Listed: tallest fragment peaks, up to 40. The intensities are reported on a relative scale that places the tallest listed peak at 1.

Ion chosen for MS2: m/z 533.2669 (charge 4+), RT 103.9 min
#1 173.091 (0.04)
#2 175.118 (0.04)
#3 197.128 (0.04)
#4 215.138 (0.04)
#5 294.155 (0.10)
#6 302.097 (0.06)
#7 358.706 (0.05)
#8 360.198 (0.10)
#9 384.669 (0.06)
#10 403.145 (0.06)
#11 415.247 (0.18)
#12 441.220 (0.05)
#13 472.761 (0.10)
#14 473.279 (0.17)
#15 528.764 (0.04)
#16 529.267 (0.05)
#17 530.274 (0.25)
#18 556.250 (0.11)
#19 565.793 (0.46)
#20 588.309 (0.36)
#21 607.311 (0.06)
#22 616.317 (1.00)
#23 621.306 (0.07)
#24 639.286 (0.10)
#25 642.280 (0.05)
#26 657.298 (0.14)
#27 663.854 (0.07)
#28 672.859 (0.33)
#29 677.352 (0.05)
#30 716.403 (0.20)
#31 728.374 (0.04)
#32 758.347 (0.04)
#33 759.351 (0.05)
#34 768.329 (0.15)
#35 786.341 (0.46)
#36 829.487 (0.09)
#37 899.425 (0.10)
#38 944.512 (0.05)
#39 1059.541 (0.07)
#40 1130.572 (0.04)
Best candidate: GVHFDTELTADDLKDLANR
Match confidence: 99%
Molecular formula: C91H144N26O33 | Error: -0.2 ppm | Observed mass: 2129.038 Da | Order not shown by the fragments: G1-H3, A17-N18
Fragment annotation: {"internal-TA": 173.09, "y1": 175.12, "internal-LT-H2O": 197.13, "internal-LT": 215.14, "b3": 294.16, "internal-ADD": 302.10, "y6++": 358.71, "y3": 360.20, "b7-H2O++": 384.67, "internal-TADD": 403.15, "y7++": 415.25, "b4": 441.22, "y8++": 472.76, "y4": 473.28, "p-H2O++++": 528.76, "y9++": 530.27, "b5": 556.25, "y10++": 565.79, "y5": 588.31, "y11-H2O++": 607.31, "y11++": 616.32, "b6-H2O": 639.29, "b12-H2O++": 642.28, "b6": 657.30, "y12-H2O++": 663.85, "y12++": 672.86, "y6": 716.40, "y13-H2O++": 728.37, "a7": 758.35, "b7-H2O": 768.33, "b7": 786.34, "y7": 829.49, "b8": 899.43, "y8": 944.51, "y9": 1059.54, "y10": 1130.57}

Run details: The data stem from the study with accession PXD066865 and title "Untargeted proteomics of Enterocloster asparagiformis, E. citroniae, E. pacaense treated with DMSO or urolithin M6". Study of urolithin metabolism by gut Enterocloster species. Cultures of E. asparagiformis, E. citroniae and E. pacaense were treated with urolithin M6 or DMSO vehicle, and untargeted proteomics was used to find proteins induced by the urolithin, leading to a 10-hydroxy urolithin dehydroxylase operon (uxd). Sample details: material: cell lysate; treatment: vehicle (DMSO); time: 4 h. enzyme=trypsin. Instrument | Orbitrap Fusion.